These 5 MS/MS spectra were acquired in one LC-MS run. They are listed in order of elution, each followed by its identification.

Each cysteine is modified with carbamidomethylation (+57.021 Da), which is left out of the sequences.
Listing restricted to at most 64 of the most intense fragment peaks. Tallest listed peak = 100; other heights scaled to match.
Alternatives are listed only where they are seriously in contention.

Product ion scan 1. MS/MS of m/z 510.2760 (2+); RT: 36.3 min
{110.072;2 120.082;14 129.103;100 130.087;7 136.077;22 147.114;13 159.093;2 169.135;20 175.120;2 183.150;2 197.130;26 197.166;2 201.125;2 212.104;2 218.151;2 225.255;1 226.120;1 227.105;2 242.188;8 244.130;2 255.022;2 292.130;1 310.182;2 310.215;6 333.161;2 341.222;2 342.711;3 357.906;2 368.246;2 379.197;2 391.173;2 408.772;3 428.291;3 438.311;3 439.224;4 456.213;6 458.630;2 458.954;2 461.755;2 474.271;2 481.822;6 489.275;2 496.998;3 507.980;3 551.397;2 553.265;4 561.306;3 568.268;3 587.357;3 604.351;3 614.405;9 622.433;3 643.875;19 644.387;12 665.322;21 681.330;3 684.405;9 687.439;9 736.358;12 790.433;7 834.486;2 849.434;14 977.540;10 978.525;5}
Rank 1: [Acetyl]-KLAPEYEK
Est. probability: 95%
Taxon: Homo sapiens
Ions assigned:
- 129.103: y1-H2O
- 136.077: imm Y
- 665.322: y5
- 849.434: y7
- 147.114: y1
- 736.358: y6
- 130.087: y1-NH3
- 439.224: y3
- 568.268: y4
- 333.161: y5++

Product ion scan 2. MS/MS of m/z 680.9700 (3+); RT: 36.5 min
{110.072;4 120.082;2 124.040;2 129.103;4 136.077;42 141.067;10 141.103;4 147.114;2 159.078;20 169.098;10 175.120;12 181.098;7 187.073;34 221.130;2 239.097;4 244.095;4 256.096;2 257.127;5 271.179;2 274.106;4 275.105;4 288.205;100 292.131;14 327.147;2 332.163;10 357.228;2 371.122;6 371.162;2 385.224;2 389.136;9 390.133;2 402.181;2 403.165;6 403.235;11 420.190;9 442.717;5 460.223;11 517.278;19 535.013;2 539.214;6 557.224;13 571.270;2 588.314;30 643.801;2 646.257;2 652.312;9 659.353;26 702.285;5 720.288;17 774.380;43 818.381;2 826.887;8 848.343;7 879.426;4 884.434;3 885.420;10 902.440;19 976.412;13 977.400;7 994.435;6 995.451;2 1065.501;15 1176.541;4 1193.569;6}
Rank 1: GESDPAYQQYQDAANN[Deamidated]LR
Est. probability: 90%
Taxon: Homo sapiens
Ions assigned:
- 288.205: y2
- 774.380: y7
- 136.077: imm Y
- 187.073: b2
- 588.314: y5
- 659.353: y6
- 159.078: a2
- 902.440: y8
- 517.278: y4
- 720.288: b7
- 1065.501: y9
- 292.131: internal YQ
- 557.224: b6
- 976.412: b9
- 175.120: y1
- 460.223: internal PAYQ
- 403.235: y3
- 169.098: internal PA
- 885.420: y8-NH3
- 332.163: internal PAY
- 652.312: y11-H2O++
- 389.136: b4
- 420.190: internal YQQ
- 826.887: y14++
- 848.343: b8
- 371.122: b4-H2O
- 1193.569: y10
- 539.214: b6-H2O
- 442.717: y8-H2O++
- 702.285: b7-H2O
- 257.127: internal QQ
- 274.106: b3
- 141.103: internal PA-CO
- 1176.541: y10-NH3
- 244.095: internal QD
- 884.434: y8-H2O
- 256.096: b3-H2O
- 818.381: y14-NH3++
- 271.179: y2-NH3
- 385.224: y3-H2O

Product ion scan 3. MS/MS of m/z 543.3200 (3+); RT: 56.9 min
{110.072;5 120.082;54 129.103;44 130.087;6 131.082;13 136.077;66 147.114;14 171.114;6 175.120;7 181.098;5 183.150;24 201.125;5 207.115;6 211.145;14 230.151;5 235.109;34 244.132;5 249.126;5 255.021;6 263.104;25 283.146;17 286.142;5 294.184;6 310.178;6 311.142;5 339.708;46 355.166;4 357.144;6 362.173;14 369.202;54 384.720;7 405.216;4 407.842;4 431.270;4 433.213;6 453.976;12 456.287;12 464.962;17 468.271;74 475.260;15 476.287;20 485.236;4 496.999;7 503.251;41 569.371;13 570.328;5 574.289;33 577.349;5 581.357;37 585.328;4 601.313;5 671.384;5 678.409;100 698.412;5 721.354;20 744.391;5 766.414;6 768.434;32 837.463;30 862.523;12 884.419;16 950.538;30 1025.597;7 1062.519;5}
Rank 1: DFVLKYALPLVGHR
Est. probability: 99%
Taxon: Homo sapiens
Ions assigned:
- 678.409: y6
- 468.271: y4
- 136.077: imm Y
- 369.202: y3
- 120.082: imm F
- 339.708: y6++
- 581.357: y5
- 235.109: a2
- 837.463: b7
- 950.538: b8
- 263.104: b2
- 183.150: internal LP-CO
- 476.287: internal LKYA
- 475.260: b4
- 211.145: internal LP
- 362.173: b3
- 862.523: y8
- 175.120: y1
- 1025.597: y9
- 766.414: b6
- 110.072: imm H
- 577.349: y10++

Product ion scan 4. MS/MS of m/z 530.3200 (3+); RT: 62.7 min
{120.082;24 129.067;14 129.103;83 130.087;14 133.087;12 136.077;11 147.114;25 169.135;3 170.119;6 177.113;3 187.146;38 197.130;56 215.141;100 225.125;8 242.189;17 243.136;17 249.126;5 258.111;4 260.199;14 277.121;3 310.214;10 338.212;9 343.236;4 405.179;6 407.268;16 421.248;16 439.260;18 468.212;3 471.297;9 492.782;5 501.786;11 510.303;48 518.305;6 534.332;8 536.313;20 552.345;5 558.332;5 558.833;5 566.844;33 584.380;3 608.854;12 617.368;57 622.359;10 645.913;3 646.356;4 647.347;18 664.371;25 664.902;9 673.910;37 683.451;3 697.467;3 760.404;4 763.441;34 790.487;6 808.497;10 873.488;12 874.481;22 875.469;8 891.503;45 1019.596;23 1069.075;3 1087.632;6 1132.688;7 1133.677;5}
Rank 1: EILTLKQVQEFLK
Est. probability: 99%
Taxon: Homo sapiens
Ions assigned:
- 215.141: a2
- 129.103: y1-H2O
- 617.368: y10++
- 510.303: y8++
- 891.503: y7
- 673.910: y11++
- 763.441: y6
- 566.844: y9++
- 147.114: y1
- 664.371: y5
- 120.082: imm F
- 1019.596: y8
- 874.481: y7-NH3
- 536.313: y4
- 647.347: y5-NH3
- 439.260: b4-H2O
- 243.136: b2
- 242.189: y2-H2O
- 407.268: y3
- 260.199: y2
- 130.087: y1-NH3
- 608.854: y10-NH3++
- 873.488: y7-H2O
- 501.786: y8-NH3++
- 808.497: b7-H2O
- 471.297: internal TLKQ
- 664.902: y11-H2O++
- 338.212: b3-H2O
- 225.125: b2-H2O
- 1132.688: y9
- 518.305: y4-H2O
- 405.179: internal QEF
- 249.126: internal EF-CO
- 552.345: b5-H2O
- 558.833: y9-NH3++ isotope
- 558.332: y9-NH3++
- 258.111: internal QE
- 343.236: internal TLK
- 646.356: y5-H2O
- 277.121: internal EF

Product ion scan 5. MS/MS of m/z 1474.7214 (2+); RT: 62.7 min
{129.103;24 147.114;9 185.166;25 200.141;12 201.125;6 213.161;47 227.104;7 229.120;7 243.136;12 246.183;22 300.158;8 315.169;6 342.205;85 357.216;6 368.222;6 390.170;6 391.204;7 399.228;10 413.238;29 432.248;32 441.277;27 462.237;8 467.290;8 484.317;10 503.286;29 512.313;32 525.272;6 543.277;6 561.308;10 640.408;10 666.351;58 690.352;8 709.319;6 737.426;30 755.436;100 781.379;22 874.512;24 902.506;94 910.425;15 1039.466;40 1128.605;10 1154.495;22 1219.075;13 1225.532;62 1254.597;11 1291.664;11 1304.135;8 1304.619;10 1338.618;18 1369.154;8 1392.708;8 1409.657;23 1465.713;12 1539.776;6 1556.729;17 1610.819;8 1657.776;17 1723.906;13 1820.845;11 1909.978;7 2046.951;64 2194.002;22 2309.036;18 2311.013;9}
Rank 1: VLEVAKDFPEYTFAIADEEDYAGEVK
Est. probability: 99%
Taxon: Homo sapiens
Ions assigned:
- 755.436: b7
- 902.506: b8
- 342.205: b3
- 2046.951: y18
- 1225.532: y11
- 666.351: y6
- 213.161: b2
- 1039.466: y9
- 512.313: b5
- 432.248: y4
- 737.426: b7-H2O
- 503.286: y5
- 441.277: b4
- 185.166: a2
- 129.103: y1-H2O
- 874.512: a8
- 1409.657: y13
- 246.183: y2
- 1154.495: y10
- 2194.002: y19
- 781.379: y7
- 1338.618: y12
- 2309.036: y20
- 1657.776: y15
- 1556.729: y14
- 910.425: y8
- 1219.075: y21++
- 1723.906: b15
- 243.136: internal LE
- 200.141: internal AK
- 1465.713: prec-H2O++
- 1254.597: y22++
- 1820.845: y16
- 1291.664: b11
- 484.317: a5
- 640.408: b6
- 1128.605: b10
- 147.114: y1
- 1392.708: b12
- 1610.819: b14
- 300.158: internal EVA
- 462.237: internal AKDF
- 229.120: internal EV
- 227.104: internal PE
- 1909.978: b17
- 391.204: internal KDF
- 390.170: internal PEY
- 315.169: internal AKD
- 1539.776: b13
- 201.125: internal EV-CO
- 357.216: y3-H2O

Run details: The sample derives from Homo sapiens. The digesting enzyme was trypsin. Acquired with HCD fragmentation.